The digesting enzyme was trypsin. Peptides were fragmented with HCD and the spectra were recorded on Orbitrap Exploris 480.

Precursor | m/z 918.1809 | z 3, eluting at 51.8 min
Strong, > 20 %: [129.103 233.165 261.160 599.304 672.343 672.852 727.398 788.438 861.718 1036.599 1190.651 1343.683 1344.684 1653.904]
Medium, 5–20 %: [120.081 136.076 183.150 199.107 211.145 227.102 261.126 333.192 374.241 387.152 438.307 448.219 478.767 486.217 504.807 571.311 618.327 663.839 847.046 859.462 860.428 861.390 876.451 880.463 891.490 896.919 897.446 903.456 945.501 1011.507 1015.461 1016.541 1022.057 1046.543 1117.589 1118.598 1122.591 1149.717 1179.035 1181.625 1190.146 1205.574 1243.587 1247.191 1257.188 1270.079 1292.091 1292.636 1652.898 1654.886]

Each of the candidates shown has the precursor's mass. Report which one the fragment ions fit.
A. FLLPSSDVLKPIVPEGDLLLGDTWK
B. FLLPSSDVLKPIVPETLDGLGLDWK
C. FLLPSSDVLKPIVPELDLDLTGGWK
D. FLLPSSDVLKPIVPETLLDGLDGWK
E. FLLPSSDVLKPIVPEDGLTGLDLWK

Which one? B, FLLPSSDVLKPIVPETLDGLGLDWK.

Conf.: firm
Fragment assignments: [(120.081, "imm F"), (129.103, "y1-H2O"), (233.165, "a2"), (261.160, "b2"), (333.192, "y2"), (374.241, "b3"), (387.152, "internal PSSD"), (438.307, "internal VLKP"), (448.219, "y3"), (486.217, "internal PSSDV"), (599.304, "internal PSSDVL"), (618.327, "y5"), (663.839, "y12-NH3(2+)"), (672.343, "y12(2+)"), (788.438, "y7"), (859.462, "b8"), (903.456, "y8"), (1016.541, "y9"), (1117.589, "y10"), (1118.598, "y10+i"), (1181.625, "y22-NH3(2+)"), (1190.146, "y22(2+)"), (1343.683, "y12"), (1344.684, "y12+i"), (1652.898, "y15"), (1653.904, "y15+i")]